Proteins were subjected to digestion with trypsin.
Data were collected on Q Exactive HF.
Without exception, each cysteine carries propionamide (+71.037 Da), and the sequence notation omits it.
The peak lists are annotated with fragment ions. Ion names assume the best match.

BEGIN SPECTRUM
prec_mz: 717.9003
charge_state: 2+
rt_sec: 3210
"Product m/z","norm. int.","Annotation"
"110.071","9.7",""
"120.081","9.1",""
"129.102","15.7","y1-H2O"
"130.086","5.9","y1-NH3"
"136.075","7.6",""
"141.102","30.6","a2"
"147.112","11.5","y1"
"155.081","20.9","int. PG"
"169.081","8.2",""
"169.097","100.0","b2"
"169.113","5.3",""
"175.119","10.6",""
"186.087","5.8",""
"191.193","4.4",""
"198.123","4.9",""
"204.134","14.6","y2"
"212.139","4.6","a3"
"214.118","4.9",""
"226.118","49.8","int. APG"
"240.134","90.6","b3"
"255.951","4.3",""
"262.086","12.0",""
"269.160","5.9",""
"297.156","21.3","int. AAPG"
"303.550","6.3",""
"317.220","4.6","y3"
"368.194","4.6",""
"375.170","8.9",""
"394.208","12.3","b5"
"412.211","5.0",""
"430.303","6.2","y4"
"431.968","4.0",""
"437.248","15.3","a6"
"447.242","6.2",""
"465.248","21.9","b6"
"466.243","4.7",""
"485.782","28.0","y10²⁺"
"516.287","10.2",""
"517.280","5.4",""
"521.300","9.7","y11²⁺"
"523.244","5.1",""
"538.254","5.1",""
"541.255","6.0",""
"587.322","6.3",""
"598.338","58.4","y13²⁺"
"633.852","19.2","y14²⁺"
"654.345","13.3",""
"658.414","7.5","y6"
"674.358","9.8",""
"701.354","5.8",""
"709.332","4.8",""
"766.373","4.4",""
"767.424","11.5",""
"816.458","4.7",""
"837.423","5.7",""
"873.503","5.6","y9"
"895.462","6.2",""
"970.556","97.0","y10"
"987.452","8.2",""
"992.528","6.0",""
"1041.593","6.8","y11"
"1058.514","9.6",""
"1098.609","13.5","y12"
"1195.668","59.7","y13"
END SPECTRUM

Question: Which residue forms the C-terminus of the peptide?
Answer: K, lysine.

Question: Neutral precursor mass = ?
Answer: 1433.786 Da, calculated as (m/z − 1.00728) × 2.

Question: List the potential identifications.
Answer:
  PAAPGAPGSAVELLGK, 99%